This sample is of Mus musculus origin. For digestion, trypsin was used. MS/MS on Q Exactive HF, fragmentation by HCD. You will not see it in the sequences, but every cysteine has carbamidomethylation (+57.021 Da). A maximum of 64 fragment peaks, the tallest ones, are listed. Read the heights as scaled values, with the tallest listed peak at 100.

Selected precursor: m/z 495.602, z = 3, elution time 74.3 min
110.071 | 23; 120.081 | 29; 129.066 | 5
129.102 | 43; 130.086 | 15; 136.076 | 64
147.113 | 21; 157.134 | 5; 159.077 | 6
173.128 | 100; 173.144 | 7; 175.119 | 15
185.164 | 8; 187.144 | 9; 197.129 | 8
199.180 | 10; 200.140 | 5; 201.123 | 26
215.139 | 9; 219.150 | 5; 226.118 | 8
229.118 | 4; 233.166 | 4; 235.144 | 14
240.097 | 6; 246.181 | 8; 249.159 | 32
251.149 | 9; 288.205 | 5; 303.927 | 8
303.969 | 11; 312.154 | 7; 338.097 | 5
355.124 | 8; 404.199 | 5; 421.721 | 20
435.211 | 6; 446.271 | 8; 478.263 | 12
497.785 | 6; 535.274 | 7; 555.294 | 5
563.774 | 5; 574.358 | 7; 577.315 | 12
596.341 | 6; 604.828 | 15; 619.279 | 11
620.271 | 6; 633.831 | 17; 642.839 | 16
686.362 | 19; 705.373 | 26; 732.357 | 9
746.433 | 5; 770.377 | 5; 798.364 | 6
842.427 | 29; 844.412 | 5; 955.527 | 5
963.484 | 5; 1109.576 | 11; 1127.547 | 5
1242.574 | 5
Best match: SLESLLHQMTLGR, 99%
Intensity explained: 38%; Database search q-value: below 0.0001
Fragment annotation:
175.119,y1 +R
446.271,y4 +TLG
577.315,y5 +M
705.373,y6 +Q
842.427,y7 +H
421.721,y7^2
955.527,y8 +L
478.263,y8^2
642.839,y11^2 +ESL
201.123,b2 +SL
633.831,y11-H2O^2
312.154,b3-H2O
173.128,a2
110.071,immonium H